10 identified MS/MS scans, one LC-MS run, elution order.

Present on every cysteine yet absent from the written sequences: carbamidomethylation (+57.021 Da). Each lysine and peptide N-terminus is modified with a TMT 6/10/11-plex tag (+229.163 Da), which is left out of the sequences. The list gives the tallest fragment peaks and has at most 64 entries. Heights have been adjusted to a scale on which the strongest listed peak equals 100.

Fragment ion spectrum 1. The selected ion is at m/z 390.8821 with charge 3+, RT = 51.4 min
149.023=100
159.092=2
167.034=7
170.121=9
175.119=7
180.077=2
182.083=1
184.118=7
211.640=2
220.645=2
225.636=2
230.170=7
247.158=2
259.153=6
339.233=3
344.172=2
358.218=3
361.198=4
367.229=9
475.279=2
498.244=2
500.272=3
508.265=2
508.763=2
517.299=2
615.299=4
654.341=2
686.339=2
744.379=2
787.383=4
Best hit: HTADRWR
Confidence: 0.98
Lower-ranked matches: none
Explained peaks:
- 367.229: b1
- 175.119: y1
- 230.170: tag ion
- 184.118: b1 2+
- 259.153: y3 2+
- 361.198: y2
- 615.299: y4-NH3
- 787.383: y6-NH3
- 500.272: y3-NH3
- 339.233: a1
- 225.636: b2-H2O 2+
- 159.092: immonium W
- 344.172: y2-NH3
- 686.339: y5-NH3
- 517.299: y3
- 654.341: b4

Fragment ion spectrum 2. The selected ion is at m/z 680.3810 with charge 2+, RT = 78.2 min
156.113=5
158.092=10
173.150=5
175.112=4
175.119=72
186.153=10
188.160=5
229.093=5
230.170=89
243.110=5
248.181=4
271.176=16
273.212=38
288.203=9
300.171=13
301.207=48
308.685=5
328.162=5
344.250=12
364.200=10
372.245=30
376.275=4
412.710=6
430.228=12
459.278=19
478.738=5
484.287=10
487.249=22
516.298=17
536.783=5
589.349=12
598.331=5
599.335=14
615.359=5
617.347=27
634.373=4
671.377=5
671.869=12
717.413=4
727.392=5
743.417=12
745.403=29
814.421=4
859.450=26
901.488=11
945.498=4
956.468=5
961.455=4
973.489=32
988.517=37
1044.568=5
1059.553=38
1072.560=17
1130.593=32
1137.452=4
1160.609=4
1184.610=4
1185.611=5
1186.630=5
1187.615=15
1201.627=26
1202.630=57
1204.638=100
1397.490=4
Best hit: AASGTQNNVLR
Confidence: 0.99
Lower-ranked matches: none
Explained peaks:
- 230.170: tag ion
- 175.119: y1
- 301.207: b1
- 1059.553: y10
- 273.212: a1
- 988.517: y9
- 973.489: b8
- 372.245: b2
- 745.403: b6
- 617.347: b5
- 859.450: b7
- 459.278: b3
- 516.298: b4
- 1072.560: b9
- 271.176: y2-NH3
- 599.335: b5-H2O
- 589.349: a5
- 344.250: a2
- 743.417: y6
- 671.869: p-NH3 2+
- 901.488: y8
- 484.287: y4-NH3
- 158.092: y1-NH3
- 288.203: y2
- 1044.568: a9
- 956.468: b8-NH3
- 598.331: y5-NH3
- 615.359: y5
- 671.377: p-H2O 2+
- 229.093: internal NN
- 727.392: b6-H2O
- 243.110: internal QN
- 328.162: internal NNV
- 717.413: a6
- 945.498: a8

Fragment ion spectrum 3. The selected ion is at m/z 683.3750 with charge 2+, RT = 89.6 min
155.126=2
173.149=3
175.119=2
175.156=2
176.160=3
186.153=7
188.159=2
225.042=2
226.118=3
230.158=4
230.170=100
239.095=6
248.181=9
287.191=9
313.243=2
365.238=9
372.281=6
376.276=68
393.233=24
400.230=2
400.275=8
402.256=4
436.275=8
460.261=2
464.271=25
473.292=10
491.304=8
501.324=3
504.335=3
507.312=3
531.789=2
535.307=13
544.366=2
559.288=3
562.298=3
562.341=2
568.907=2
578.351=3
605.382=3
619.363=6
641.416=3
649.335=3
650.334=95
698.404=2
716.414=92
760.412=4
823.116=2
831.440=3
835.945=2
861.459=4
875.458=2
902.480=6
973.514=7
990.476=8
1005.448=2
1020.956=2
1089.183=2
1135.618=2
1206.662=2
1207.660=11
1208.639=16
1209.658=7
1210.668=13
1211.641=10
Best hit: YAADPQDK
Confidence: 0.99
Lower-ranked matches: none
Explained peaks:
- 230.170: tag ion
- 650.334: b4
- 716.414: y4
- 376.276: y1
- 464.271: b2
- 393.233: b1
- 535.307: b3
- 473.292: y2-H2O
- 365.238: a1
- 990.476: b7
- 491.304: y2
- 436.275: a2
- 973.514: y7
- 902.480: y6
- 619.363: y3
- 831.440: y5
- 226.118: internal PQ
- 507.312: a3
- 698.404: y4-H2O

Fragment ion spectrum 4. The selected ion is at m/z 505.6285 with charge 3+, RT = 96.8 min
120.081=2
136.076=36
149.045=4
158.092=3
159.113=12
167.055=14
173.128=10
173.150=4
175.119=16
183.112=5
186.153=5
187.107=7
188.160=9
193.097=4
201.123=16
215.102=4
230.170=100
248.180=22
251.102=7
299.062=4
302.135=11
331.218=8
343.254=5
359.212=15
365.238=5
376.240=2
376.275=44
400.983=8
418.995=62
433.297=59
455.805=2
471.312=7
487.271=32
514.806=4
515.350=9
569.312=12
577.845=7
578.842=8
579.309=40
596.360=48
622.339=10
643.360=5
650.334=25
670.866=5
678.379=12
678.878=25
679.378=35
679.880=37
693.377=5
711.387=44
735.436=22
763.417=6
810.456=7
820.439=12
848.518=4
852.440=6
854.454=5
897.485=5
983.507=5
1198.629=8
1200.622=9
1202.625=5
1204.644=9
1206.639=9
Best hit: EQYLGYRK
Confidence: 0.99
Lower-ranked matches: none
Explained peaks:
- 230.170: tag ion
- 376.275: y1
- 136.076: immonium Y
- 487.271: b2
- 650.334: b3
- 735.436: y4-NH3
- 359.212: b1
- 820.439: b5
- 622.339: a3
- 515.350: y2-NH3
- 331.218: a1
- 578.842: y7 2+
- 763.417: b4
- 983.507: b6
- 848.518: y5-NH3
- 514.806: y6 2+

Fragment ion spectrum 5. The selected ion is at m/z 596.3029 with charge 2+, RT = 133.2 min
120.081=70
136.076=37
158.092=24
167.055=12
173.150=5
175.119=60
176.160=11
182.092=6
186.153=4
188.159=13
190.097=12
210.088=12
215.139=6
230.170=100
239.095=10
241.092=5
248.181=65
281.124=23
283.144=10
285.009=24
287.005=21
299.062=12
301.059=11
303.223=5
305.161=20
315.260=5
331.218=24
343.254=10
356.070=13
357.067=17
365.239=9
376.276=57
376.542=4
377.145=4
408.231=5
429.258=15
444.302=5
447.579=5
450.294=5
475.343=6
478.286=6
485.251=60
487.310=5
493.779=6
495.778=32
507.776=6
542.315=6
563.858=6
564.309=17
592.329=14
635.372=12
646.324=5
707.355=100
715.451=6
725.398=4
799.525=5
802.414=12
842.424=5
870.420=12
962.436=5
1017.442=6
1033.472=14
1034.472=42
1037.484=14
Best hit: TFNDYFR
Confidence: 0.99
Lower-ranked matches: none
Explained peaks:
- 230.170: tag ion
- 707.355: b4
- 120.081: immonium F
- 485.251: y3
- 175.119: y1
- 136.076: immonium Y
- 158.092: y1-NH3
- 331.218: b1
- 305.161: y2-NH3
- 592.329: b3
- 870.420: b5
- 478.286: b2
- 842.424: a5
- 303.223: a1
- 450.294: a2
- 377.145: internal FND

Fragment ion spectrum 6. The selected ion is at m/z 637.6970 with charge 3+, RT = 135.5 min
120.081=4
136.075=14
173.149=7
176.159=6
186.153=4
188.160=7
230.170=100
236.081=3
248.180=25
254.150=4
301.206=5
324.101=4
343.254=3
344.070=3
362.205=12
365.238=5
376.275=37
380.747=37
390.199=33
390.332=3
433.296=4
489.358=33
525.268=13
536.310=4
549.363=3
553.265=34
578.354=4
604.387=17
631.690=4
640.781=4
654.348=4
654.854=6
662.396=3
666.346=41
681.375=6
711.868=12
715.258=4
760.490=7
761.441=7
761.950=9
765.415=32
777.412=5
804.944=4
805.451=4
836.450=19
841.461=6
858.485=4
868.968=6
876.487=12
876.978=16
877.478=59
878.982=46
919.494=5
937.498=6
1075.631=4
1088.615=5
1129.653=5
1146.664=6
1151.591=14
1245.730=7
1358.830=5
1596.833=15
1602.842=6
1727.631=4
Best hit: CYIVATVDRDLK
Confidence: 0.99
Lower-ranked matches: none
Explained peaks:
- 230.170: tag ion
- 666.346: b3
- 376.275: y1
- 380.747: y4 2+
- 553.265: b2
- 489.358: y2
- 390.199: b1
- 765.415: b4
- 836.450: b5
- 604.387: y3
- 136.075: immonium Y
- 1151.591: b8
- 525.268: a2
- 362.205: a1
- 711.868: b10 2+
- 761.441: y11 2+
- 1245.730: y9
- 760.490: y4
- 654.854: b9 2+ isotope
- 937.498: b6
- 1146.664: y8
- 919.494: b6-H2O
- 1358.830: y10
- 1129.653: y8-NH3
- 1075.631: y7
- 858.485: y5-NH3
- 631.690: p-H2O 3+
- 654.348: b9 2+

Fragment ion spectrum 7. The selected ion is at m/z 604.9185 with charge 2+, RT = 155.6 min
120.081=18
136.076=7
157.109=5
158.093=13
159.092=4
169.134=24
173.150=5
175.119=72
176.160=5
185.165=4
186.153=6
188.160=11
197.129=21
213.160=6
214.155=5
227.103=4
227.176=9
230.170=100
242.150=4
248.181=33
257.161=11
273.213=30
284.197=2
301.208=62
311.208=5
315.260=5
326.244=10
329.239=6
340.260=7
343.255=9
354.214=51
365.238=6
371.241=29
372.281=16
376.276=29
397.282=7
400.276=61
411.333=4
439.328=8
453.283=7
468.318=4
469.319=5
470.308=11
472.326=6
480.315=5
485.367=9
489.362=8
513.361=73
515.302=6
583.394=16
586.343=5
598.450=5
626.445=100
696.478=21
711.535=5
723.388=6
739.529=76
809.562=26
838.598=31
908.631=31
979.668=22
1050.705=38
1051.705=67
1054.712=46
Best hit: AVIILVPVR
Confidence: 0.99
Lower-ranked matches: none
Explained peaks:
- 230.170: tag ion
- 626.445: b4
- 739.529: b5
- 513.361: b3
- 175.119: y1
- 301.208: b1
- 400.276: b2
- 354.214: y3-NH3
- 908.631: y8
- 838.598: b6
- 273.213: a1
- 371.241: y3
- 809.562: y7
- 169.134: internal VP-CO
- 197.129: internal VP
- 696.478: y6
- 372.281: a2
- 583.394: y5
- 158.093: y1-NH3
- 470.308: y4
- 257.161: y2-NH3
- 326.244: internal VII
- 227.176: internal II
- 485.367: a3
- 439.328: internal VIIL
- 453.283: y4-NH3
- 340.260: internal IIL
- 213.160: internal VI
- 598.450: a4
- 711.535: a5
- 157.109: y1-H2O
- 185.165: internal VI-CO

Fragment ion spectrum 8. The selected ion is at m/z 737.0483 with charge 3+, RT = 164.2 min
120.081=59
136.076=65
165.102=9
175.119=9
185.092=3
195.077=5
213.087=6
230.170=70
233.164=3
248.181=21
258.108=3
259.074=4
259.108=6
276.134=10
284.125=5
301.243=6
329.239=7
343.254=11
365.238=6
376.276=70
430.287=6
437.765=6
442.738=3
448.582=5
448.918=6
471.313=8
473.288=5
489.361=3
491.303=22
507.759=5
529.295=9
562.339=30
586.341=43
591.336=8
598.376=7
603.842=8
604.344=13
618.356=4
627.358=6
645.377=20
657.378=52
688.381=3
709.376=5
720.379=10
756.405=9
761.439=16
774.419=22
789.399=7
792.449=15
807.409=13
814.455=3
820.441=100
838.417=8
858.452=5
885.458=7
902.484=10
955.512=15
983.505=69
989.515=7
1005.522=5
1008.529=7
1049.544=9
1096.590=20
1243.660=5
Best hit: LQDAYYIFQEM[Oxidation]ADK
Confidence: 0.99
Lower-ranked matches: none
Explained peaks:
- 820.441: b5
- 230.170: tag ion
- 376.276: y1
- 983.505: b6
- 136.076: immonium Y
- 120.081: immonium F
- 657.378: b4
- 586.341: b3
- 562.339: y3
- 774.419: y5-CH4SO
- 491.303: y2
- 645.377: y4-CH4SO
- 1096.590: b7
- 792.449: a5
- 955.512: a6
- 343.254: b1
- 902.484: y6-CH4SO
- 276.134: internal FQ
- 1049.544: y7-CH4SO
- 838.417: y5
- 471.313: b2
- 709.376: y4
- 473.288: y2-H2O
- 1243.660: b8
- 258.108: internal QE

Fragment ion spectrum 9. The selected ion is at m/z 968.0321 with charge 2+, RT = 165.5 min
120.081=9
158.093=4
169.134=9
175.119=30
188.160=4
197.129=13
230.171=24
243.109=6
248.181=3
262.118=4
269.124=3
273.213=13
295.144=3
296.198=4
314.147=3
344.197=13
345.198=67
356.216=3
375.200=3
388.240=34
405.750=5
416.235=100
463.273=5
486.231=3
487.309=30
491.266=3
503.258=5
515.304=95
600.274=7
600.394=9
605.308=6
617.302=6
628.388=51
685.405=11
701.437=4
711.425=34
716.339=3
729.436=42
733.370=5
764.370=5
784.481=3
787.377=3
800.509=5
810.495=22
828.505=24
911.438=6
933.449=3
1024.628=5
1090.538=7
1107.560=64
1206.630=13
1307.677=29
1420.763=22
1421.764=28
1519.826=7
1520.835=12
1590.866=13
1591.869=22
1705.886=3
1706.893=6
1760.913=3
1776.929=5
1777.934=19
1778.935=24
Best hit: DAVITVPVFFNQAER
Confidence: 0.99
Lower-ranked matches: none
Explained peaks:
- 416.235: b2
- 515.304: b3
- 345.198: b1
- 1107.560: y9
- 628.388: b4
- 729.436: b5
- 711.425: b5-H2O
- 388.240: a2
- 175.119: y1
- 487.309: a3
- 1307.677: y11
- 1421.764: y12 isotope
- 230.171: tag ion
- 828.505: b6
- 1420.763: y12
- 810.495: b6-H2O
- 1591.869: y14 isotope
- 1206.630: y10
- 344.197: internal PVF
- 197.129: internal VP
- 1590.866: y14
- 1520.835: y13 isotope
- 600.394: a4
- 120.081: immonium F
- 169.134: internal VP-CO
- 1090.538: y9-NH3
- 1519.826: y13
- 600.274: y5-NH3
- 911.438: y7
- 243.109: internal NQ
- 617.302: y5
- 605.308: internal PVFFN
- 733.370: internal PVFFNQ
- 764.370: y6
- 1024.628: b8
- 503.258: y4
- 800.509: a6
- 158.093: y1-NH3
- 296.198: internal VPV
- 701.437: a5
- 262.118: internal FN
- 295.144: internal FF
- 314.147: internal NQA
- 375.200: y3
- 486.231: y4-NH3
- 491.266: internal PVFF

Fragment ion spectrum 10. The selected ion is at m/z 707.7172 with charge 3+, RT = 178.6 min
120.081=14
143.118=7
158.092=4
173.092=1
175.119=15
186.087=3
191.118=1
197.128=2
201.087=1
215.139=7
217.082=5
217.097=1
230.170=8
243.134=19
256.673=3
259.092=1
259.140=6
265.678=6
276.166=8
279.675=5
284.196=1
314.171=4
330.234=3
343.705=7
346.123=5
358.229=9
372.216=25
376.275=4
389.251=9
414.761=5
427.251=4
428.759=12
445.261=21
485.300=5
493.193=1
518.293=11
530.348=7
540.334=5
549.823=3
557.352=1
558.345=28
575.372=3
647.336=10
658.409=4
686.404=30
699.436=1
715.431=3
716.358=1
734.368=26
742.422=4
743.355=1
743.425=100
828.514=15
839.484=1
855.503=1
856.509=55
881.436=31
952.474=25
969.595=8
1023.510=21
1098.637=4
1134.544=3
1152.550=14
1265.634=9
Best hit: QSIQGILEAAFSEELTR
Confidence: 0.99
Lower-ranked matches: none
Explained peaks:
- 743.425: b5
- 856.509: b6
- 881.436: y7
- 686.404: b4
- 558.345: b3
- 734.368: y6
- 952.474: y8
- 1023.510: y9
- 445.261: b2
- 243.134: internal LE
- 828.514: a6
- 175.119: y1
- 1152.550: y10
- 120.081: immonium F
- 518.293: y4
- 647.336: y5
- 1265.634: y11
- 358.229: b1
- 389.251: y3
- 230.170: tag ion
- 969.595: b7
- 276.166: y2
- 215.139: internal LT
- 530.348: a3
- 259.140: y2-NH3
- 346.123: internal SEE
- 540.334: b3-H2O
- 217.082: internal SE
- 1098.637: b8
- 314.171: internal LEA
- 658.409: a4
- 427.251: b2-H2O
- 158.092: y1-NH3
- 330.234: a1
- 1134.544: y10-H2O
- 186.087: internal QG
- 715.431: a5
- 197.128: internal LT-H2O
- 259.092: internal EE
- 839.484: b6-NH3
- 201.087: internal EA
- 716.358: y6-H2O
- 173.092: internal EA-CO
- 284.196: internal GIL
- 493.193: internal FSEE

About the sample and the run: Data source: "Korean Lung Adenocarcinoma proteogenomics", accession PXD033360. Origin (species): Homo sapiens. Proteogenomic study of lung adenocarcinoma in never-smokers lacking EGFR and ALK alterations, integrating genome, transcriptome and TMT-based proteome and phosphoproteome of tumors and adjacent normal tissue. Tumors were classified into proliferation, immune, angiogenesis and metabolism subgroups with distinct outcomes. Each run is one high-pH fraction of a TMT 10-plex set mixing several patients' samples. Experimental condition: material: lung tissue; clinical group: never-smoker lung adenocarcinoma without EGFR or ALK alteration; extract: tryptic peptides, high-pH reversed-phase fraction, global proteome; fraction: 6. The enzyme used for digestion was trypsin. Fragmentation was carried out by HCD, with Q Exactive as the instrument.